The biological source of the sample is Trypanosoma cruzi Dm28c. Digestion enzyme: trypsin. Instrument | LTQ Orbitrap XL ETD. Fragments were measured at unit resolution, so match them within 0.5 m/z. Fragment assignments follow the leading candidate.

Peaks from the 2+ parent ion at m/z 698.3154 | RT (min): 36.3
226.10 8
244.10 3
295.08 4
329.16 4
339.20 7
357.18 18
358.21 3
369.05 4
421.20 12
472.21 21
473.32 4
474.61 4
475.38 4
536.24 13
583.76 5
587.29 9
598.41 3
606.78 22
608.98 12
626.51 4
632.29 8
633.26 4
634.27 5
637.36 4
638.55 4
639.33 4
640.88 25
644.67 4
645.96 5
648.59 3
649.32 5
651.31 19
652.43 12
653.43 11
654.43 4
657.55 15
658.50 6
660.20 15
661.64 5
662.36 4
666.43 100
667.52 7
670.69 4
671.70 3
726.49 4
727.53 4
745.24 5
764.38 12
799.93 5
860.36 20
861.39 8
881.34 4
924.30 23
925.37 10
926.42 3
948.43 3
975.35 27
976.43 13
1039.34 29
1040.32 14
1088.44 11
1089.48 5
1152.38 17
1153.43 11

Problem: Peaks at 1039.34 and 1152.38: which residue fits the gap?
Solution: The gap amounts to 113.04; the matching residue is leucine or isoleucine (L/I) at residue mass 113.08.

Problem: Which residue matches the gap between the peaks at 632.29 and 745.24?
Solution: Taking the difference yields 112.95, in agreement with leucine or isoleucine (L/I), residue mass 113.08.

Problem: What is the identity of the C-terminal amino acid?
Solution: R = arginine.

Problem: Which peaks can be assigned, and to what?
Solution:
421.20 → y3
536.24 → y4
651.31 → y5
764.38 → y6
924.30 → y7
1039.34 → y8
1152.38 → y9
640.88 → y10^2
244.10 → b2
357.18 → b3
472.21 → b4
632.29 → b5
745.24 → b6
860.36 → b7
975.35 → b8
634.27 → y5-NH3
226.10 → b2-H2O
339.20 → b3-H2O
329.16 → a3
358.21 → b3 13C
473.32 → b4 13C
861.39 → b7 13C
925.37 → y7 13C
976.43 → b8 13C
1040.32 → y8 13C
1153.43 → y9 13C

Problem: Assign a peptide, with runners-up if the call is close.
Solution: {"DKIDC(cam)IDDVM(ox)R": "99%"}